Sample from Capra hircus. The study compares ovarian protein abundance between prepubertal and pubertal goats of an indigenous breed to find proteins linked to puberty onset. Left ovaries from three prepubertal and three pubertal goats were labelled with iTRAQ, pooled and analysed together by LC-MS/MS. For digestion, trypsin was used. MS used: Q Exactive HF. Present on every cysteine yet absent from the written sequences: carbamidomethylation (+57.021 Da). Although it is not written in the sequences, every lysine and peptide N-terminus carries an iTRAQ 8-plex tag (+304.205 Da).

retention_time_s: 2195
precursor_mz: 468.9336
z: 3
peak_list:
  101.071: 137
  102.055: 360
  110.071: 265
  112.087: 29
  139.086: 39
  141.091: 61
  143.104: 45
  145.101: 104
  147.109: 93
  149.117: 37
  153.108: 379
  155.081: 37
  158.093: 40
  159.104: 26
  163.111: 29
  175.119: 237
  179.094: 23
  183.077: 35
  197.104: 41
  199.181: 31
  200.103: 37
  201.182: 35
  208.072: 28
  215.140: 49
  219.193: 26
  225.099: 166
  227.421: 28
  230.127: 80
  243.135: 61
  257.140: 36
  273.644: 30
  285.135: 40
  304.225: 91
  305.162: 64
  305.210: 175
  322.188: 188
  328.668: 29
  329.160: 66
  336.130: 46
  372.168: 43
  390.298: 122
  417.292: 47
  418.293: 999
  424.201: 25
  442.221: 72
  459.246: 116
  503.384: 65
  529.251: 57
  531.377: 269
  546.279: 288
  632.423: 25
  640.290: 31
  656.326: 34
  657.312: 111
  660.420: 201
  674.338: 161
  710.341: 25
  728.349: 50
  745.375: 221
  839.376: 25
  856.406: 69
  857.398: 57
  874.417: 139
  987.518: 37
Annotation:
101.07: Imm-Q
102.06: Imm-E
110.07: Imm-H
112.09: Imm-R-17
158.09: y1-17
175.12: y1
197.10: internal SH-28
200.10: internal AQ
215.14: internal LE-28
225.10: internal SH
230.13: y3^2+
243.14: internal LE
257.14: internal HF-28
273.64: y4^2+
285.14: internal HF
305.16: y2-17
322.19: y2
328.67: y5-18^2+
329.16: y5-17^2+
372.17: internal SHF
390.30: a1
418.29: b1
442.22: y3-17
459.25: y3
503.38: a2
529.25: y4-17
531.38: b2
546.28: y4
632.42: a3
656.33: y5-18
657.31: y5-17
660.42: b3
674.34: y5
728.35: y6-17
745.38: y6
856.41: y7-18
857.40: y7-17
874.42: y7
Suggested sequence: LLEAQSHFR
How sure: 99%
Modifications: only the fixed ones
Calculated monoisotopic mass: 1403.7828 Da
Matched intensity: 76%
Backbone bonds with an ion: 8 of 8
Precursor neutral mass: 1403.779 Da